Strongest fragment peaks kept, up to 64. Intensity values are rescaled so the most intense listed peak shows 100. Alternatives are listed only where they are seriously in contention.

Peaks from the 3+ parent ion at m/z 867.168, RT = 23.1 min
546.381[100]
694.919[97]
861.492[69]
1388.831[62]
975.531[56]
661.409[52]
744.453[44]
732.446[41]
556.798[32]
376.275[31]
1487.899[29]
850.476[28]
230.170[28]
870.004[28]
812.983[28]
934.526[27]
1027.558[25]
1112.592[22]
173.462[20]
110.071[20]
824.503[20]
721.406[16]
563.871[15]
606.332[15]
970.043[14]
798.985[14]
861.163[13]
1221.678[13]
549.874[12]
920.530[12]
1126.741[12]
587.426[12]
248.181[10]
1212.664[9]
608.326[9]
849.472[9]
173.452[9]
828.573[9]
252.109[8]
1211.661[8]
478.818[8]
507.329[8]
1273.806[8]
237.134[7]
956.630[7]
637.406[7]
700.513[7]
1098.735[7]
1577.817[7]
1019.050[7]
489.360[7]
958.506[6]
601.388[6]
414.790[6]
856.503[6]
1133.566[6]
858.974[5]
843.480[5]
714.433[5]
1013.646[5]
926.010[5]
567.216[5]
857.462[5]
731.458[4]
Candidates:
#1 [+229.1629]-K[+229.1629]IQQGLFDVHNEAN[+0.9840]GIK[+229.1629]	99%
Modified residues: a TMT 6/10/11-plex tag on the N-terminus, a TMT 6/10/11-plex tag on K1, deamidation on N14 and a TMT 6/10/11-plex tag on K17 | Chemical formula: C108[13C]12H194N27[15N]3O33 | Intensity explained: 82% | Observed mass: 2598.482 Da | Residues the ladder does not order: none
Fragment annotation: 110.071 (immonium H), 230.170 (intact tag), 237.134 (VH internal), 252.109 (HN internal), 376.275 (y1), 414.790 (b3++), 478.818 (b4++), 489.360 (y2), 507.329 (b5++), 546.381 (y3), 556.798 (y8++), 563.871 (b6++), 587.426 (b1), 606.332 (y9++), 637.406 (b7++), 661.409 (y4), 694.919 (b8++), 700.513 (b2), 732.446 (y5), 744.453 (b9++), 812.983 (b10++), 828.573 (b3), 843.480 (y6-H2O), 861.163 (precursor-H2O+++), 861.492 (y6), 870.004 (b11++), 926.010 (b12-NH3++), 934.526 (b12++), 956.630 (b4), 958.506 (y7-NH3), 970.043 (b13++), 975.531 (y7), 1013.646 (b5), 1019.050 (b14-NH3++), 1027.558 (b14++), 1098.735 (a6), 1112.592 (y8), 1126.741 (b6), 1211.661 (y9), 1212.664 (y9 iso1), 1273.806 (b7), 1388.831 (b8), 1487.899 (b9)

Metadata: Sample: Homo sapiens. Conditions of this sample: material: sperm from semen; clinical group: normal. Cleaved with trypsin. Spectra were acquired by HCD fragmentation; the instrument was Orbitrap Fusion.